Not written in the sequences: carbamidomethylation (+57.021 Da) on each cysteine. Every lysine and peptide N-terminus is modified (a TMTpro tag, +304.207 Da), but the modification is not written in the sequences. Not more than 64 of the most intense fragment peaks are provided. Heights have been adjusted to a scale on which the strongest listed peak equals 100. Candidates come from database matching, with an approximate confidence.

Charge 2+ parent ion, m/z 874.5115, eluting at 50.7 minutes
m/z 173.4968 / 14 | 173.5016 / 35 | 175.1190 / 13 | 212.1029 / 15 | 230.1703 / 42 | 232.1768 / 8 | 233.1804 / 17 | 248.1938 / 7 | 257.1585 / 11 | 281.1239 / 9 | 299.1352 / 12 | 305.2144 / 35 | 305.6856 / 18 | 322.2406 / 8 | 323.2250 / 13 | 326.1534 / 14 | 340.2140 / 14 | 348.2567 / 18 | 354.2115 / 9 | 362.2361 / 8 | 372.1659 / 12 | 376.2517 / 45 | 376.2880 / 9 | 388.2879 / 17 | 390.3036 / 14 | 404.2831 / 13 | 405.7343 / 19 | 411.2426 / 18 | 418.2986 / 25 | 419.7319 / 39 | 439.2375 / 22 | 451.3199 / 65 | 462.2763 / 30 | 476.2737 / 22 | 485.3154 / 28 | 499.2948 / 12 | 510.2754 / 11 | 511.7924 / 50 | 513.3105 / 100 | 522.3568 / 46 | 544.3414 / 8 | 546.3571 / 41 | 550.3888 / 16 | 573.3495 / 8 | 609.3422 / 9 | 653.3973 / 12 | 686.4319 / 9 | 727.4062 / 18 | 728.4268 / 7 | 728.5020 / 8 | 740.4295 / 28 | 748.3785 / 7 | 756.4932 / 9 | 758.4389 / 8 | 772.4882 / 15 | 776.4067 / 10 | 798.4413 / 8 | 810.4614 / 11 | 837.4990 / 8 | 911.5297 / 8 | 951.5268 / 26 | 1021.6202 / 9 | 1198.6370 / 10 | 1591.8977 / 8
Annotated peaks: 451.32 = y1, 550.39 = y2, 837.50 = y5, 1021.62 = y7, 362.24 = b1, 499.29 = b2, 727.41 = b4, 798.44 = b5, 911.53 = b6, 1198.64 = b9, 305.21 = tag ion
Peptide candidates:
#1 GHLDALTADVK: 90%
Elemental formula: C65[13C]14H132N16[15N]4O23 | Precursor mass error: -2.3 ppm | Protein's organism: Rattus norvegicus | Order not shown by the fragments: L3-D4, T7-D9

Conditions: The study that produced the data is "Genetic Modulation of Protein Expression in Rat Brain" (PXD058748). Sample from Rattus norvegicus. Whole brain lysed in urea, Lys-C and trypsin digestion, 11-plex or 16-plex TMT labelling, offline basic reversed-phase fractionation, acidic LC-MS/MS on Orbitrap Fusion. The sample: material: whole brain. For digestion, trypsin was used. Acquired on Orbitrap Fusion with HCD.